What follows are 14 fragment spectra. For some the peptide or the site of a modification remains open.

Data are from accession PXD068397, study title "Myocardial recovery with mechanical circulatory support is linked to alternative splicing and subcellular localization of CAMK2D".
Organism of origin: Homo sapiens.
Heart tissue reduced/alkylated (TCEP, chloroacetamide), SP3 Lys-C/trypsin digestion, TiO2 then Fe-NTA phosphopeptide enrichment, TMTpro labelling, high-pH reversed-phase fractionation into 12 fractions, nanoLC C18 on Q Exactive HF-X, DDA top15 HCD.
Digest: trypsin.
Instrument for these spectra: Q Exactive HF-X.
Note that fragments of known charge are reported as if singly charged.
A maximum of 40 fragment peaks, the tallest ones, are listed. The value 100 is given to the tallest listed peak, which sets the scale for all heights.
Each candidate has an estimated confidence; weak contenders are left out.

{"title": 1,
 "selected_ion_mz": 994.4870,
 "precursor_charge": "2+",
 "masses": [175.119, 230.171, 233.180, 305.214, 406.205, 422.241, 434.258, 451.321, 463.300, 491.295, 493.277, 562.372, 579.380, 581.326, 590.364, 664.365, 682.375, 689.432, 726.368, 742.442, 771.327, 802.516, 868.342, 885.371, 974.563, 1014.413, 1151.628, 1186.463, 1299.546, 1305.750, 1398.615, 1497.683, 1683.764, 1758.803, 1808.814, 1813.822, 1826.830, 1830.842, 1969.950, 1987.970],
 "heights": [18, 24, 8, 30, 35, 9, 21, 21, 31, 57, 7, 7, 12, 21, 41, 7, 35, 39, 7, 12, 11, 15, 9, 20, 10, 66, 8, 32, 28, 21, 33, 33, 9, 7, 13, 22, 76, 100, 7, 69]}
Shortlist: no peptide assigned
Neutral mass: 1986.959 Da

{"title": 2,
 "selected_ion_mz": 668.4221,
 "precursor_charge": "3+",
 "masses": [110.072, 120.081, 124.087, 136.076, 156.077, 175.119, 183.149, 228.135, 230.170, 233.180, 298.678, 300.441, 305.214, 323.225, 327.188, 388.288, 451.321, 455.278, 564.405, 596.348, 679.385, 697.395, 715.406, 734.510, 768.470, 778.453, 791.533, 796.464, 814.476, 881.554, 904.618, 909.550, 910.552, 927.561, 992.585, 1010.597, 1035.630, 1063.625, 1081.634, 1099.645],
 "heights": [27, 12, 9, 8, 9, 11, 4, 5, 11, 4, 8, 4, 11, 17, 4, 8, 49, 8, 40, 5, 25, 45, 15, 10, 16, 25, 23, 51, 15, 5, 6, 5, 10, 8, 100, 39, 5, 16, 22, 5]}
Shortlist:
- [TMTpro]-H[Oxidation]GTVVLTALGGILK[TMTpro]: medium
Neutral mass: 2002.244 Da
Assignments: 451.321 (y(1)); 564.405 (y(2)); 734.510 (y(4)); 791.533 (y(5)); 904.618 (y(6)); 715.406 (b(4)); 814.476 (b(5)); 927.561 (b(6)); 1099.645 (b(8)); 697.395 (b(4)-H2O); 796.464 (b(5)-H2O); 909.550 (b(6)-H2O); 455.278 (b(6)-H2O^2+); 1010.597 (b(7)-H2O); 1081.634 (b(8)-H2O); 228.135 (int. LGG); 110.072 (immonium H); 305.214 (whole tag)

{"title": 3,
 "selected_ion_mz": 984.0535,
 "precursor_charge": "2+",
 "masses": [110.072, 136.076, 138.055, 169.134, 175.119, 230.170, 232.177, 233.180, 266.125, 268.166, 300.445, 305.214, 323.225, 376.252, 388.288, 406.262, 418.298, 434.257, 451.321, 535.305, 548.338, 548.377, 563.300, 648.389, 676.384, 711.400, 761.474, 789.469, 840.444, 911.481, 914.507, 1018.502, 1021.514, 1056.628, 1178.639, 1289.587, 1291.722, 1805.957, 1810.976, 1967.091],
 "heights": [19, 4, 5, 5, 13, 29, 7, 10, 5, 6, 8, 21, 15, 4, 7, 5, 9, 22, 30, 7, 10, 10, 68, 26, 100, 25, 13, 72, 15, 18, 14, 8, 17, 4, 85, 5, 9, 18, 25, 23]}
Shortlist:
- [TMTpro]-EEIIPVAAEYD[Dehydrated]K[TMTpro]: fairly high
Molecular formula: C78[13C]14H145N15[15N]4O27; Protein match: Medium-chain specific acyl-CoA dehydrogenase, mitochondrial (ACADM, P11310); Protein positions: 58-69; Neutral mass: 1966.092 Da
Assignments: 451.321 (y(1)); 548.338 (y(2)); 711.400 (y(3)); 840.444 (y(4)); 911.481 (y(5)); 1178.639 (y(8)); 1291.722 (y(9)); 434.257 (b(1)); 563.300 (b(2)); 676.384 (b(3)); 789.469 (b(4)); 1056.628 (b(7)); 406.262 (a(1)); 535.305 (a(2)); 648.389 (a(3)); 761.474 (a(4)); 1967.091 (prec); 268.166 (int. PVA); 136.076 (immonium Y); 305.214 (whole tag)

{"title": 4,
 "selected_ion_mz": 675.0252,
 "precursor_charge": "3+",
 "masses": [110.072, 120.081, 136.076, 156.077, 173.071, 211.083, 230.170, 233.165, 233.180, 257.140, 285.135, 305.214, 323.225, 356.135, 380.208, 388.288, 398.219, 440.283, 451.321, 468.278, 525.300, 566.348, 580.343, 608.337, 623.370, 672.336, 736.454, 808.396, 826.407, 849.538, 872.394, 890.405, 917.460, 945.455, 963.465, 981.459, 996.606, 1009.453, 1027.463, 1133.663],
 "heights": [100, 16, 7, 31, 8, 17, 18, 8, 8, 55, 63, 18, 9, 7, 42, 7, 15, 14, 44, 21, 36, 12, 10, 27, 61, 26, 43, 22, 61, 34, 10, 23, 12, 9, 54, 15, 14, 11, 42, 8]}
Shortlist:
- [TMTpro]-YGM[Oxidation]W[Dioxidation]HFLLGDK[TMTpro]: fairly high
Molecular formula: C82[13C]14H141N17[15N]4O24S; Protein match: NADH dehydrogenase [ubiquinone] 1 alpha subcomplex subunit 10, mitochondrial (NDUFA10, O95299); Protein positions: 38-48; Neutral mass: 2022.054 Da
Assignments: 451.321 (y(1)); 566.348 (y(2)); 623.370 (y(3)); 736.454 (y(4)); 849.538 (y(5)); 996.606 (y(6)); 1133.663 (y(7)); 468.278 (b(1)); 525.300 (b(2)); 672.336 (b(3)); 890.405 (b(4)); 1027.463 (b(5)); 608.337 (b(3)-CH4SO); 826.407 (b(4)-CH4SO); 872.394 (b(4)-H2O); 963.465 (b(5)-CH4SO); 1009.453 (b(5)-H2O); 440.283 (a(1)); 257.140 (int. HF-CO); 285.135 (int. HF); 356.135 (int. W[Dioxidation]H); 398.219 (int. HFL); 110.072 (immonium H); 120.081 (immonium F); 136.076 (immonium Y); 305.214 (whole tag)

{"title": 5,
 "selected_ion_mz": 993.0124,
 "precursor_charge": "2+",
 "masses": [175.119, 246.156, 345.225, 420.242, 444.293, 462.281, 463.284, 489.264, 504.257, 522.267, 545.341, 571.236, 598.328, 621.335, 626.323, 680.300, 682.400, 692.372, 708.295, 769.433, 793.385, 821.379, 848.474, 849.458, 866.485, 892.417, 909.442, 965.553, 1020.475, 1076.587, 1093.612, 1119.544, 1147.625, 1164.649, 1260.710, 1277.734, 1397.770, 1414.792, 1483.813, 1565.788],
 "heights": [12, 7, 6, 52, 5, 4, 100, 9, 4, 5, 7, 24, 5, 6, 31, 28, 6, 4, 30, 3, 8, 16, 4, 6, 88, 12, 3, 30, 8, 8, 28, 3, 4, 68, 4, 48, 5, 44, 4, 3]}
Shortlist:
- [+304.2071]-DC[+47.9847]HLAQVPSHTVVAR: low
Neutral mass: 1984.010 Da
Assignments: 175.119 (y(1)); 246.156 (y(2)); 345.225 (y(3)); 444.293 (y(4)); 545.341 (y(5)); 682.400 (y(6)); 769.433 (y(7)); 866.485 (y(8)); 965.553 (y(9)); 1093.612 (y(10)); 1164.649 (y(11)); 1277.734 (y(12)); 1414.792 (y(13)); 1565.788 (y(14)); 420.242 (b(1)); 571.236 (b(2)); 708.295 (b(3)); 821.379 (b(4)); 892.417 (b(5)); 1020.475 (b(6)); 1119.544 (b(7)); 848.474 (y(8)-H2O); 849.458 (y(8)-NH3); 1076.587 (y(10)-NH3); 1147.625 (y(11)-NH3); 1260.710 (y(12)-NH3); 1397.770 (y(13)-NH3); 680.300 (a(3)); 793.385 (a(4)); 522.267 (int. PSHTV); 621.335 (int. PSHTVV)

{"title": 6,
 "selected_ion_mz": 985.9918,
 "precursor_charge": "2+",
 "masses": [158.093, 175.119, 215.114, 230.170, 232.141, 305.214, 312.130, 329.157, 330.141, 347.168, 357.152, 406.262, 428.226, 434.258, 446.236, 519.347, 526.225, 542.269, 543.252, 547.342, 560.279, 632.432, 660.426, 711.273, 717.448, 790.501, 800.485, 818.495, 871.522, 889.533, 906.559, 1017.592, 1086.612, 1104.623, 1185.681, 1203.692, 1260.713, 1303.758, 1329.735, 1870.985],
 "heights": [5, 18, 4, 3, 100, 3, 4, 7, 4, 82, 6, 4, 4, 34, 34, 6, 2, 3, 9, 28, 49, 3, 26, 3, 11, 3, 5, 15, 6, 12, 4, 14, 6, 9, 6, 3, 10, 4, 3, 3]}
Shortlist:
- [+304.2071]-EILGTAQSVGC[+47.9847]NVDGR: low
Neutral mass: 1969.969 Da
Assignments: 175.119 (y(1)); 232.141 (y(2)); 347.168 (y(3)); 446.236 (y(4)); 560.279 (y(5)); 711.273 (y(6)); 434.258 (b(1)); 547.342 (b(2)); 660.426 (b(3)); 717.448 (b(4)); 818.495 (b(5)); 889.533 (b(6)); 1017.592 (b(7)); 1104.623 (b(8)); 1203.692 (b(9)); 1260.713 (b(10)); 158.093 (y(1)-NH3); 215.114 (y(2)-NH3); 329.157 (y(3)-H2O); 330.141 (y(3)-NH3); 428.226 (y(4)-H2O); 542.269 (y(5)-H2O); 543.252 (y(5)-NH3); 800.485 (b(5)-H2O); 871.522 (b(6)-H2O); 1086.612 (b(8)-H2O); 1185.681 (b(9)-H2O); 406.262 (a(1)); 519.347 (a(2)); 632.432 (a(3)); 790.501 (a(5)); 305.214 (whole tag)

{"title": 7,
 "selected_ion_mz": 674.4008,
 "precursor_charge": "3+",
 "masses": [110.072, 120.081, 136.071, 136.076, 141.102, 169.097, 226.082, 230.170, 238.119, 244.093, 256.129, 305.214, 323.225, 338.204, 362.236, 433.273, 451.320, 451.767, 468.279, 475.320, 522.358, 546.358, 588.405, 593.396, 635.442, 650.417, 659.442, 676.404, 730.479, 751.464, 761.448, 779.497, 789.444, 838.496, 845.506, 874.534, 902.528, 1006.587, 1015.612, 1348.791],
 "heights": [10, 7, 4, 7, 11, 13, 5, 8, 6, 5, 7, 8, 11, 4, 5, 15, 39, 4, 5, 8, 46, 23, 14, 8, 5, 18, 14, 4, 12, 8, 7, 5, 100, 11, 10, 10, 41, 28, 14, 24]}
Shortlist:
- [TMTpro]-GALQ[Deamidated]NIIPASTGAAK[TMTpro]: medium
- [TMTpro]-GALQN[Deamidated]IIPASTGAAK[TMTpro]: very low
The fragments leave the site open.
Protein match: Glyceraldehyde-3-phosphate dehydrogenase (GAPDH, P04406); Protein positions: 201-215; Neutral mass: 2020.181 Da
Assignments for the first candidate: 451.320 (y(1)); 522.358 (y(2)); 593.396 (y(3)); 650.417 (y(4)); 751.464 (y(5)); 838.496 (y(6)); 1006.587 (y(8)); 362.236 (b(1)); 433.273 (b(2)); 546.358 (b(3)); 789.444 (b(5)); 902.528 (b(6)); 1015.612 (b(7)); 761.448 (a(5)); 874.534 (a(6)); 141.102 (int. PA-CO); 169.097 (int. PA); 238.119 (int. PAS-H2O); 244.093 (int. Q[Deamidated]N); 256.129 (int. PAS); 305.214 (whole tag)

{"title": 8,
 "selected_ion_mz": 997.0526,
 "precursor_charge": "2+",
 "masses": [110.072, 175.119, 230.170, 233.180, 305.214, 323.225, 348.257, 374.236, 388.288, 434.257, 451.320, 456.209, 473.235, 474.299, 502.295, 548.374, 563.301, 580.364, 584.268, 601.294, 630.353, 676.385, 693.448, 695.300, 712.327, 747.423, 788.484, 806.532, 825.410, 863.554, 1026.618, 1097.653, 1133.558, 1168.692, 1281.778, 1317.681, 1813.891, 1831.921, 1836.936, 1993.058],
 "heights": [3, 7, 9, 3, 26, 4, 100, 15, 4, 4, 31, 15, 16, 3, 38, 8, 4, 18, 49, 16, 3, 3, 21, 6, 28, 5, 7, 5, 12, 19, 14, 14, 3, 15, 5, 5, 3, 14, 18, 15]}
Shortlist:
- [+304.2071]-C[+47.9847]QQLAAYGILEK[+304.2071]: low
Neutral mass: 1992.091 Da
Assignments: 451.320 (y(1)); 580.364 (y(2)); 693.448 (y(3)); 806.532 (y(4)); 863.554 (y(5)); 1026.618 (y(6)); 1097.653 (y(7)); 1168.692 (y(8)); 1281.778 (y(9)); 456.209 (b(1)); 584.268 (b(2)); 712.327 (b(3)); 825.410 (b(4)); 695.300 (b(3)-NH3); 305.214 (whole tag)

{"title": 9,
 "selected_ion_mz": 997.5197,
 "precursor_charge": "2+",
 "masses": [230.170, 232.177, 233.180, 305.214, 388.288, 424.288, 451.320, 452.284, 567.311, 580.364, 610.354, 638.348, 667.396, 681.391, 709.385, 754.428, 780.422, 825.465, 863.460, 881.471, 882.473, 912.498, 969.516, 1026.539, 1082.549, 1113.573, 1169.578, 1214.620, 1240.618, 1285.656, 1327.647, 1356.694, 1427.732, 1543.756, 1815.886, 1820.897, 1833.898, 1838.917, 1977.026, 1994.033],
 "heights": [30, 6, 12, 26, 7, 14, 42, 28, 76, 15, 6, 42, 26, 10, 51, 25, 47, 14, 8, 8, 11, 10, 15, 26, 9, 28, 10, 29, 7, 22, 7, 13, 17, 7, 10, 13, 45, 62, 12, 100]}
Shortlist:
- [TMTpro]-FDAAATSGGSASSEK[TMTpro]: high
Molecular formula: C72[13C]14H138N18[15N]4O31; Protein match: Electron transfer flavoprotein subunit alpha, mitochondrial (ETFA, P13804); Protein positions: 173-187; Neutral mass: 1993.025 Da
Assignments: 451.320 (y(1)); 580.364 (y(2)); 667.396 (y(3)); 754.428 (y(4)); 825.465 (y(5)); 912.498 (y(6)); 969.516 (y(7)); 1026.539 (y(8)); 1113.573 (y(9)); 1214.620 (y(10)); 1285.656 (y(11)); 1356.694 (y(12)); 1427.732 (y(13)); 452.284 (b(1)); 567.311 (b(2)); 638.348 (b(3)); 709.385 (b(4)); 780.422 (b(5)); 881.471 (b(6)); 1082.549 (b(9)); 1169.578 (b(10)); 1240.618 (b(11)); 1327.647 (b(12)); 863.460 (b(6)-H2O); 424.288 (a(1)); 610.354 (a(3)); 681.391 (a(4)); 1994.033 (prec); 305.214 (whole tag)

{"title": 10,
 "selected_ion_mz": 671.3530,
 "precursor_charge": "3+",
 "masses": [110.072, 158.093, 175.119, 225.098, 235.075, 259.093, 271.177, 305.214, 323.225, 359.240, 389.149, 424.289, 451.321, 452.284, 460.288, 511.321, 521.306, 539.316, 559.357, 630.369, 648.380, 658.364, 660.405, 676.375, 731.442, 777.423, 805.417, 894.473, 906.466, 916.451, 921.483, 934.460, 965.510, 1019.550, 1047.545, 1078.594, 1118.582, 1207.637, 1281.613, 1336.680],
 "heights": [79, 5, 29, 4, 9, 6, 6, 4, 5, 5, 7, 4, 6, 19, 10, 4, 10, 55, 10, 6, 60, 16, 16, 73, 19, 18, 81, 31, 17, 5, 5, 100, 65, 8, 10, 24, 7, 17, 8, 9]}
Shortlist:
- [TMTpro]-FSHEEIAM[Dioxidation]ATVTALR: fairly high
Molecular formula: C81[13C]7H143N21[15N]2O28S; Protein match: Fructose-bisphosphate aldolase A (ALDOA, P04075); Protein positions: 244-258; Neutral mass: 2011.037 Da
Assignments: 175.119 (y(1)); 359.240 (y(3)); 460.288 (y(4)); 559.357 (y(5)); 660.405 (y(6)); 731.442 (y(7)); 894.473 (y(8)); 965.510 (y(9)); 1078.594 (y(10)); 1207.637 (y(11)); 1336.680 (y(12)); 452.284 (b(1)); 539.316 (b(2)); 676.375 (b(3)); 805.417 (b(4)); 934.460 (b(5)); 1047.545 (b(6)); 1118.582 (b(7)); 1281.613 (b(8)); 158.093 (y(1)-NH3); 271.177 (y(2)-NH3); 521.306 (b(2)-H2O); 658.364 (b(3)-H2O); 916.451 (b(5)-H2O); 424.289 (a(1)); 511.321 (a(2)); 648.380 (a(3)); 777.423 (a(4)); 906.466 (a(5)); 1019.550 (a(6)); 225.098 (int. SH); 235.075 (int. AM[Dioxidation]); 259.093 (int. EE); 110.072 (immonium H); 305.214 (whole tag)

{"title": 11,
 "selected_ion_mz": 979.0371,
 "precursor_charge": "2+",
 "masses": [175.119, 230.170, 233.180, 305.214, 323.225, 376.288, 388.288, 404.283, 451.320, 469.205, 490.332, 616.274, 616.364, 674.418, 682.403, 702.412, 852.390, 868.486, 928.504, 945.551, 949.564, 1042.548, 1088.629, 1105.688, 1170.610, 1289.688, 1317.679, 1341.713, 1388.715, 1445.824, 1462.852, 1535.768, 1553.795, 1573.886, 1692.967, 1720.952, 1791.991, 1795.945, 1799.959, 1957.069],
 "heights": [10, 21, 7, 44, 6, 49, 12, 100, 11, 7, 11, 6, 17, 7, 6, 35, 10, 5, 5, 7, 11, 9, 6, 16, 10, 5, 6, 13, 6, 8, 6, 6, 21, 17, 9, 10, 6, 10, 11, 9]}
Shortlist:
- [TMTpro]-VPDGK[TMTpro]PENQFAF: high
Molecular formula: C78[13C]14H139N17[15N]4O25; Protein match: Inorganic pyrophosphatase 2, mitochondrial (PPA2, Q9H2U2); Protein positions: 243-254; Neutral mass: 1956.060 Da
Assignments: 852.390 (y(7)); 1341.713 (y(9)); 1553.795 (y(11)); 404.283 (b(1)); 616.364 (b(3)); 1105.688 (b(5)); 1445.824 (b(8)); 1573.886 (b(9)); 1720.952 (b(10)); 1791.991 (b(11)); 376.288 (a(1)); 1692.967 (a(10)); 1957.069 (prec); 469.205 (int. PENQ); 490.332 (int. GK[TMTpro]); 616.274 (int. PENQF); 702.412 (int. PDGK[TMTpro]); 928.504 (int. PDGK[TMTpro]PE); 305.214 (whole tag)

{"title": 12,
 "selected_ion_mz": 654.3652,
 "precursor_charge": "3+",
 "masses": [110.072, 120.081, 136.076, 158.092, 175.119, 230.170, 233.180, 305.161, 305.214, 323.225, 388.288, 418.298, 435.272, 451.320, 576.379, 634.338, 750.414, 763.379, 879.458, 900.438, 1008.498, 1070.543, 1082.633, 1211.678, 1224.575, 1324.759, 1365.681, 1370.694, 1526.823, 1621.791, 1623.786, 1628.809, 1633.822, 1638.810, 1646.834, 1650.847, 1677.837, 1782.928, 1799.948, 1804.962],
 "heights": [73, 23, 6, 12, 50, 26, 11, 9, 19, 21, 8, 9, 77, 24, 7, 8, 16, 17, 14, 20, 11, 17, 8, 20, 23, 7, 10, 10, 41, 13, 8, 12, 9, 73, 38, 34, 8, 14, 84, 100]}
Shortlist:
- [TMTpro]-K[TMTpro]SEEELSDLFR: high
Molecular formula: C74[13C]14H143N17[15N]4O28; Protein match: Troponin C, slow skeletal and cardiac muscles (TNNC1, P63316); Protein positions: 92-102; Neutral mass: 1960.074 Da
Assignments: 175.119 (y(1)); 435.272 (y(3)); 750.414 (y(6)); 879.458 (y(7)); 1008.498 (y(8)); 1224.575 (y(10)); 1082.633 (b(4)); 1211.678 (b(5)); 1324.759 (b(6)); 1526.823 (b(8)); 158.092 (y(1)-NH3); 305.161 (y(2)-NH3); 120.081 (immonium F); 305.214 (whole tag)

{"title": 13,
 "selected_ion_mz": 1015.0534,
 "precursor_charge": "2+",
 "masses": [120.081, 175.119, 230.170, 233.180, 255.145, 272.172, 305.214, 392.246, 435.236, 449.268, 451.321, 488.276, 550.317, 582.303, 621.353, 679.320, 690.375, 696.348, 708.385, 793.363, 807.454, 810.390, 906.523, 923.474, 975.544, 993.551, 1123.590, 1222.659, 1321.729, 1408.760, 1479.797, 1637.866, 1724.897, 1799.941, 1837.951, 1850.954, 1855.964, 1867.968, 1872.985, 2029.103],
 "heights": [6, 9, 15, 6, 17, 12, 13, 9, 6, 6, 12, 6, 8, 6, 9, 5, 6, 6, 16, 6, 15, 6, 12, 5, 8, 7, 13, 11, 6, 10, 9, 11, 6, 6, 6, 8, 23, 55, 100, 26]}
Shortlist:
- [+304.2071]-GTASVVC[+71.0371]LLNNFYPR: fairly high
Neutral mass: 2028.092 Da
Assignments: 175.119 (y(1)); 272.172 (y(2)); 435.236 (y(3)); 582.303 (y(4)); 696.348 (y(5)); 810.390 (y(6)); 923.474 (y(7)); 621.353 (b(4)); 255.145 (y(2)-NH3); 679.320 (y(5)-NH3); 793.363 (y(6)-NH3); 1837.951 (b(14)-NH3); 120.081 (immonium F); 305.214 (whole tag)

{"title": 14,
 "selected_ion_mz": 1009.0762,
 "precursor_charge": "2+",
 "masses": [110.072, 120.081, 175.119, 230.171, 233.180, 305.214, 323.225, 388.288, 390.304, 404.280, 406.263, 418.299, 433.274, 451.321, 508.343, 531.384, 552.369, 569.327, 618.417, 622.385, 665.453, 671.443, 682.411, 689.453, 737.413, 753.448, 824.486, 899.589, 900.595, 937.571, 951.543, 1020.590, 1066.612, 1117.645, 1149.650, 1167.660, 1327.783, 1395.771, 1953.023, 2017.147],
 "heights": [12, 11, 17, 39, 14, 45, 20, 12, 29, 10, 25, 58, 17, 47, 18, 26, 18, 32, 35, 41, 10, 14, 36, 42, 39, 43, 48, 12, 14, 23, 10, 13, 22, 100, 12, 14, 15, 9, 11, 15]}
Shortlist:
- [TMTpro]-TYLAALETLDNGK[TMTpro]: high
Molecular formula: C78[13C]14H151N17[15N]4O28; Protein match: Aldehyde dehydrogenase, mitochondrial (ALDH2, P05091); Protein positions: 117-129; Neutral mass: 2016.138 Da
Assignments: 451.321 (y(1)); 508.343 (y(2)); 622.385 (y(3)); 737.413 (y(4)); 951.543 (y(6)); 406.263 (b(1)); 569.327 (b(2)); 682.411 (b(3)); 753.448 (b(4)); 824.486 (b(5)); 937.571 (b(6)); 1066.612 (b(7)); 1167.660 (b(8)); 1395.771 (b(10)); 1149.650 (b(8)-H2O); 2017.147 (prec); 305.214 (whole tag)